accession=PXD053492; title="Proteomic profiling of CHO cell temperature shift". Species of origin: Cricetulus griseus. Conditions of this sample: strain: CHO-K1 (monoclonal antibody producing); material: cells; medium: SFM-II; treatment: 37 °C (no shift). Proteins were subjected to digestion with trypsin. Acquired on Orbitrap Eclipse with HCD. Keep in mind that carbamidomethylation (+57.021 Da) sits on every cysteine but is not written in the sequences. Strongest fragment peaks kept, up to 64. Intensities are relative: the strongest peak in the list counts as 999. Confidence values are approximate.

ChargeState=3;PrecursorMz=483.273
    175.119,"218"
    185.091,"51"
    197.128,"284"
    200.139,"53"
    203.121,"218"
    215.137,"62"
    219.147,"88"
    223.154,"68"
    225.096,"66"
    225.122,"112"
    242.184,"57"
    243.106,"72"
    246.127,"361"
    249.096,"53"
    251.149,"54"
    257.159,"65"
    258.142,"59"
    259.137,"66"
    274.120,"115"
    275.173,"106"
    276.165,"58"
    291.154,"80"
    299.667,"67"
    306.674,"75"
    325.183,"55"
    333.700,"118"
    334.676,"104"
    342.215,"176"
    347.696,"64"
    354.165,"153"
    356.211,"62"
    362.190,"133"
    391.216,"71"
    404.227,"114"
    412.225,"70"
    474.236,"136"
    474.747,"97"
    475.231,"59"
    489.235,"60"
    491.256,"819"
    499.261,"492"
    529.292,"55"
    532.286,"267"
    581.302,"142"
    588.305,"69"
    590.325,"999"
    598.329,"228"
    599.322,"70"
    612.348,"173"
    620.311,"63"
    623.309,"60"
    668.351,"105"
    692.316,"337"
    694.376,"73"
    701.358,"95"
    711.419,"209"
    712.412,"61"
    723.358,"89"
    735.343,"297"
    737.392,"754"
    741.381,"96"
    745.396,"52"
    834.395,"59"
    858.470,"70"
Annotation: y1 +R (175.119); y2 +T (276.165); y3 +Q (404.227); y4 +S (491.256); y5 +V (590.325); y6 +F (737.392); b2 +LK (242.184); b5 +NQN (598.329); b5++ (299.667); b6 +I (711.419); b6++ (356.211); b7 +F (858.470); y2-NH3 (259.137); y4-NH3 (474.236); b5-NH3 (581.302); b5-NH3++ (291.154); b6-NH3 (694.376); b6-NH3++ (347.696); int(NQ) (243.106)
Proposed sequence: LKNQNIFVSQTR
Estimated confidence: 0.90
Modifications: none
Formula: C63H106N20O19
Bonds covered: 8 of 11
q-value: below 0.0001
Residues whose order the peaks leave open: L1-K2, N3-N5